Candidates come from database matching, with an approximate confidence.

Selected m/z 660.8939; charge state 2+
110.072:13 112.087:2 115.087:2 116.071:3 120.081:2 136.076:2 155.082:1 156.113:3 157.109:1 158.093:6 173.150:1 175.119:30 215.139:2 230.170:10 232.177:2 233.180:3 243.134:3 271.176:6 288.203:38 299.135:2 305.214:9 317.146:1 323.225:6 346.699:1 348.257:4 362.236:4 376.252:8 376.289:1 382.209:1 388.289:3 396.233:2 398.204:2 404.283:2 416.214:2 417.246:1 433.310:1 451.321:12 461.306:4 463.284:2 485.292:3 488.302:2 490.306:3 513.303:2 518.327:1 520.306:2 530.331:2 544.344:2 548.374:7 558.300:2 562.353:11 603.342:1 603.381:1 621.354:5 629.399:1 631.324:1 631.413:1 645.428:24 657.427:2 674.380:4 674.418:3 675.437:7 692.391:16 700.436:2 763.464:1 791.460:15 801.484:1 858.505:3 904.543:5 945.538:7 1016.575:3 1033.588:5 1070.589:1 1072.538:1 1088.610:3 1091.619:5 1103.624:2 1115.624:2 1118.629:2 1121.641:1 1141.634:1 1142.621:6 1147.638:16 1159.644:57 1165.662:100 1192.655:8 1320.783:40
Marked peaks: 175.119 [y1 +R] | 288.203 [y2 +L] | 417.246 [y3 +E] | 530.331 [y4 +L] | 629.399 [y5 +V] | 700.436 [y6 +A] | 801.484 [y7 +T] | 858.505 [y8 +G] | 945.538 [y9 +S] | 376.252 [b1 +(tmtpro)-A] | 463.284 [b2 +S] | 520.306 [b3 +G] | 621.354 [b4 +T] | 692.391 [b5 +A] | 791.460 [b6 +V] | 904.543 [b7 +L] | 1033.588 [b8 +E] | 157.109 [y1-H2O] | 158.093 [y1-NH3] | 271.176 [y2-NH3] | 513.303 [y4-NH3] | 603.342 [b4-H2O] | 674.380 [b5-H2O] | 348.257 [a1] | 763.464 [a6] | 1320.783 [prec] | 317.146 [int(SGTA)] | 112.087 [imm(R-NH3)] | 305.214 [whole tag]
Leading candidate: (tmtpro)-ASGTAVLELR, 99%
Elemental formula: C51[13C]7H102N14[15N]2O18; Theoretical neutral mass: 1319.7734 Da; Intensity explained: 38%; Cleavages seen: 9 of 9; Source protein: Titin (TTN, Q8WZ42); Protein positions: 9324-9333; Peptide ends: one end was not made by the enzyme; Order not shown by the fragments: none

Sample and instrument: Organism: Homo sapiens. Enzyme used for proteolysis: trypsin. The instrument used was Q Exactive HF-X. Where isotope peaks gave a fragment's charge, it was converted to its singly charged m/z.